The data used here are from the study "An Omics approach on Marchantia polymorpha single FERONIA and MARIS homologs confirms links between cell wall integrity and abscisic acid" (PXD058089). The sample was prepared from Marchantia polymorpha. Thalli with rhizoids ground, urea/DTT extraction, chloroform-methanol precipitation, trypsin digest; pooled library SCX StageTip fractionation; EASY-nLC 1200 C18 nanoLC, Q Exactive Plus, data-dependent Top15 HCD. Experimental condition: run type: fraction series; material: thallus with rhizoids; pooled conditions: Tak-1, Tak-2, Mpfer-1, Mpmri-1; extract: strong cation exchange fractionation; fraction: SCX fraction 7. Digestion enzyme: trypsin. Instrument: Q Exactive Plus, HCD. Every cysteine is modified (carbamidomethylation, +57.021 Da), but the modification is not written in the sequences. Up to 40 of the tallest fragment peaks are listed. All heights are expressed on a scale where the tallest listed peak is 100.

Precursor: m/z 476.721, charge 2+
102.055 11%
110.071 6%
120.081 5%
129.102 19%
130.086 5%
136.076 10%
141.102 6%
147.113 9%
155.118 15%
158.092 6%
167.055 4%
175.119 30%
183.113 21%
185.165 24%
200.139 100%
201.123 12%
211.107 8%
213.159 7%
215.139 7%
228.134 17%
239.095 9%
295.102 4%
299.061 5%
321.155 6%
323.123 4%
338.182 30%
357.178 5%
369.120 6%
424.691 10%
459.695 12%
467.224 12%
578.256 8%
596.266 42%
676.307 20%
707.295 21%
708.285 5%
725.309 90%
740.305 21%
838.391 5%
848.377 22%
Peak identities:
175.119 y1 +R
338.182 y2 +Y
467.224 y3 +E
596.266 y4 +E
725.309 y5 +E
838.391 y6 +L
228.134 b2 +NL
357.178 b3 +E
158.092 y1-NH3
321.155 y2-NH3
578.256 y4-H2O
707.295 y5-H2O
708.285 y5-NH3
211.107 b2-NH3
200.139 a2
102.055 imm. E
136.076 imm. Y
Peptide: NLEEEYR - almost certain, 99%
Chemical formula: C40H61N11O16